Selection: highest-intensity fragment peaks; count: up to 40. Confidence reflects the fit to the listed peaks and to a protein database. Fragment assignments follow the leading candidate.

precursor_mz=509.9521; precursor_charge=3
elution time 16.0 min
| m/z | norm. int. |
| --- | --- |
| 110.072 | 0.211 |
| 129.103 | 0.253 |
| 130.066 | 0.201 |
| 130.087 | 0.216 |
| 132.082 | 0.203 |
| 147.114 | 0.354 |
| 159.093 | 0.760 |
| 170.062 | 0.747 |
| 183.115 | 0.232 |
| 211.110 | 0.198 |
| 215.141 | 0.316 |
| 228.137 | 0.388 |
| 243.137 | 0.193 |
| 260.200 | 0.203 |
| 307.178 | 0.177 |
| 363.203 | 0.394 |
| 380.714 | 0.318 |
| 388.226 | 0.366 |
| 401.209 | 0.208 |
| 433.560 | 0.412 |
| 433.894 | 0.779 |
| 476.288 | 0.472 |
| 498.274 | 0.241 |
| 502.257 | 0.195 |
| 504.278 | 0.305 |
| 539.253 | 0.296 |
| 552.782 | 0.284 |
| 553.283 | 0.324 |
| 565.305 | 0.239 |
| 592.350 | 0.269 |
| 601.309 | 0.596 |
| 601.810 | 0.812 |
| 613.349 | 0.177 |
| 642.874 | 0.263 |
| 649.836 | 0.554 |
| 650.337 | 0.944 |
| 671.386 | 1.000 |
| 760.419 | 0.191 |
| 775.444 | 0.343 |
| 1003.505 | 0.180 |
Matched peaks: 147.114 [y1 +K], 260.200 [y2 +L], 592.350 [y11^2], 642.874 [y12^2 +T], 671.386 [y13^2 +G], 129.103 [y1-H2O], 130.087 [y1-NH3], 504.278 [p-NH3^3], 159.093 [imm. W]
Best candidate: WGTGSVRPEQGLLK
Conf.: strong, 90%
Next best: none close
PTMs: none | Elemental formula: C68H110N20O20 | Calculated mass: 1526.8205 Da | Precursor error: +9.1 ppm | Species: Saccharomyces cerevisiae | Precursor neutral mass: 1526.834 Da
Looks chimeric with: INPPTGADFHITSR (3+), giving 228.137 [b2], 363.203 [y3], 476.288 [y4], 613.349 [y5], 760.419 [y6], 1003.505 [y9]

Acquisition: Sample from Saccharomyces cerevisiae. Yeast OrthoRep populations carrying the Arabidopsis methionine synthases AtMS1 or AtMS2 were continuously evolved under rising selenomethionine in methionine-free medium. Label-free untargeted proteomics compared evolved with unevolved (starter) populations of each enzyme to assess target enzyme abundance and host methionine metabolic adaptation. Recorded for this sample: method: nano C18 LC, Orbitrap Fusion DDA, label-free. For digestion, trypsin was used. MS2 fragmentation method: HCD.